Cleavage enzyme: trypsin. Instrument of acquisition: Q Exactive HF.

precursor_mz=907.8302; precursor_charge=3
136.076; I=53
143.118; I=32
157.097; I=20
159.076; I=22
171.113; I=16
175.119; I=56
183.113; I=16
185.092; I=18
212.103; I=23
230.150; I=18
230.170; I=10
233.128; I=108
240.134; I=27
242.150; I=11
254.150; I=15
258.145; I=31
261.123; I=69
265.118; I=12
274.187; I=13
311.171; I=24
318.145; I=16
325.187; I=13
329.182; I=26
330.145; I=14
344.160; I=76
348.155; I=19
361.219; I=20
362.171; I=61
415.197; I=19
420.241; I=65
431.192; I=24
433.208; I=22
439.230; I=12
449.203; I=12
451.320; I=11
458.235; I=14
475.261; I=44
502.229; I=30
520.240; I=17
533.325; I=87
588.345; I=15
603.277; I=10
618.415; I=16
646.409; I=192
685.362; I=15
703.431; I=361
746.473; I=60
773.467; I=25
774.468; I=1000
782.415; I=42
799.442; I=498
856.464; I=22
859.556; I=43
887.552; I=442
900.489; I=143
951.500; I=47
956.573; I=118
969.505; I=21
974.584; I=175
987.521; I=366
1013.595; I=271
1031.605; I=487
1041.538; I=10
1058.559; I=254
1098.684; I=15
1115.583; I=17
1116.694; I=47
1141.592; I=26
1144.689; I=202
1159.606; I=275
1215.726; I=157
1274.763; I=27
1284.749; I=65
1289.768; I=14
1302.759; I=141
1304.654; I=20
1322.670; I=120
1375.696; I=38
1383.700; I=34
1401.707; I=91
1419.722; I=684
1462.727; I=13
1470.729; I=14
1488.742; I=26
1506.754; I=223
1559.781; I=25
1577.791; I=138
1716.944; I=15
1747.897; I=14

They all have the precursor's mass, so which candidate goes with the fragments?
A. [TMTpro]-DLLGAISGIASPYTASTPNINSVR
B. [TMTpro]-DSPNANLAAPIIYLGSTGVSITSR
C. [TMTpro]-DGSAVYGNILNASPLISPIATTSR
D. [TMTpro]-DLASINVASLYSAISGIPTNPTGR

A, peptide [TMTpro]-DLLGAISGIASPYTASTPNINSVR.

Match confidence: very strong
Peak identities:
136.076: imm(Y)
143.118: internal LG-CO
157.097: internal SP-CO
159.076: internal AS
171.113: internal LG
175.119: y1
185.092: internal SP
212.103: internal PN
233.128: internal PY-CO
240.134: internal ISG-H2O
242.150: internal LGA
258.145: internal ISG
261.123: internal PY
265.118: internal YT
274.187: y2
325.187: internal PNI
329.182: internal GAIS
330.145: internal SPY-H2O
344.160: internal PYT-H2O
348.155: internal SPY
361.219: y3
362.171: internal PYT
420.241: b1
433.208: internal PYTA
439.230: internal PNIN
449.203: internal SPYT
458.235: y4-NH3
475.261: y4
520.240: internal PYTAS
533.325: b2
588.345: y5
618.415: a3
646.409: b3
685.362: y6-NH3
703.431: b4
746.473: a5
774.468: b5
782.415: y7-NH3
799.442: y7
859.556: a6
887.552: b6
900.489: y8
956.573: b7-H2O
969.505: y9-H2O
974.584: b7
987.521: y9
1013.595: b8-H2O
1031.605: b8
1041.538: y10-NH3
1058.559: y10
1116.694: a9
1141.592: y11-H2O
1144.689: b9
1159.606: y11
1215.726: b10
1274.763: a11
1284.749: b11-H2O
1302.759: b11
1304.654: y12-H2O
1322.670: y12
1401.707: y13-H2O
1419.722: y13
1488.742: y14-H2O
1506.754: y14
1559.781: y15-H2O
1577.791: y15
1716.944: b15-H2O
1747.897: y17